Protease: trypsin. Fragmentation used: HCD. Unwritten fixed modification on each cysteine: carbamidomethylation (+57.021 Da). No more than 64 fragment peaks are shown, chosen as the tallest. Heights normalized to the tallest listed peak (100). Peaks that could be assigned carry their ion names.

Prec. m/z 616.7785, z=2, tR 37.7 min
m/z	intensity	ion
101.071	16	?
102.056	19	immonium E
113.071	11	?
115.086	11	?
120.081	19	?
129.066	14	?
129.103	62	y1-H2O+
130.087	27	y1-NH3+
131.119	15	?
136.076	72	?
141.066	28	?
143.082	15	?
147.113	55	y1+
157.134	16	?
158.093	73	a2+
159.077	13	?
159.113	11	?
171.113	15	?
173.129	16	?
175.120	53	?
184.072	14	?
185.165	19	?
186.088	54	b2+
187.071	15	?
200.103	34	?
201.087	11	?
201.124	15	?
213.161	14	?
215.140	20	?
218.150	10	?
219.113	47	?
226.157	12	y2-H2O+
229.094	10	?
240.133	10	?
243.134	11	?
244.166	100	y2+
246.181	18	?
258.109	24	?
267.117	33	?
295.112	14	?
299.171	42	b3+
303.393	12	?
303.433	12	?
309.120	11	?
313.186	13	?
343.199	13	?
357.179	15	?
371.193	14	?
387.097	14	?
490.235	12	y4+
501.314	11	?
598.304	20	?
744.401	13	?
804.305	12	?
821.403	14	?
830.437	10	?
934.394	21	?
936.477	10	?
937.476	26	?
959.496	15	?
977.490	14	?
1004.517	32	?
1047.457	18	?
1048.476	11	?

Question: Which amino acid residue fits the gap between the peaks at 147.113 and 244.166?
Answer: That is a gap of 97.053, so it matches proline (P) (residue mass 97.053).

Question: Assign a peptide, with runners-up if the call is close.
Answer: NALEDAEMDPK - firm, 99%

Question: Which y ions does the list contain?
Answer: y1, y2 and y4.